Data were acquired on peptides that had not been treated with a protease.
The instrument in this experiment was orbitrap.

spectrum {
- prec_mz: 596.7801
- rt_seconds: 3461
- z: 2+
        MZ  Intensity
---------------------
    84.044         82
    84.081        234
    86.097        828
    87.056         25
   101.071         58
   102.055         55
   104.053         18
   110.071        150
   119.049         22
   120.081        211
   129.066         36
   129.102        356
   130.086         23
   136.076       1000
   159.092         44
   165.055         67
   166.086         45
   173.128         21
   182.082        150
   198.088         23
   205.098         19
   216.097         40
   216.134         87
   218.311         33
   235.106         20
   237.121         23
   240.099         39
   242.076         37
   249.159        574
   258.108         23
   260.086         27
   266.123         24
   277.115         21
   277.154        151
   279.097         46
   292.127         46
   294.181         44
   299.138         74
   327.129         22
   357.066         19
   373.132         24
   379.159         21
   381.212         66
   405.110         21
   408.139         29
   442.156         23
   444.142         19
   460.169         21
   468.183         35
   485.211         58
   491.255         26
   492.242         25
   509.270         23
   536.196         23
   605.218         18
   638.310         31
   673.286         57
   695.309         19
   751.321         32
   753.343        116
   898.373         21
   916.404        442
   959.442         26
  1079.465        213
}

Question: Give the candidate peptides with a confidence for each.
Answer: IYYDEQSKF - 0.99

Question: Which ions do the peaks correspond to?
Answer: y1 166.086, y2 294.181, y3 381.212, y4 509.270, y5 638.310, y6 753.343, y7 916.404, y8 1079.465, b2 277.154, y4-H2O 491.255, y4-NH3 492.242, a2 249.159, internal QS-H2O 198.088, internal QS 216.097, internal SK 216.134, internal EQ-H2O 240.099, internal EQ 258.108, internal YD 279.097, internal DEQ 373.132, internal YDE 408.139, internal YYD 442.156, internal DEQS 460.169, internal YDEQ 536.196, imm. E-H2O 84.044, imm. K-NH3 84.081, imm. L/I 86.097, imm. Q 101.071, imm. E 102.055, imm. F 120.081, imm. Y 136.076

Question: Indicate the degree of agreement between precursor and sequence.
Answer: Compared with the calculated m/z (596.7797), the error amounts to +0.7 ppm.

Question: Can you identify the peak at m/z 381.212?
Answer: Assignment for m/z 381.212: y3, i.e. the last 3 residues (SKF), charge 1+.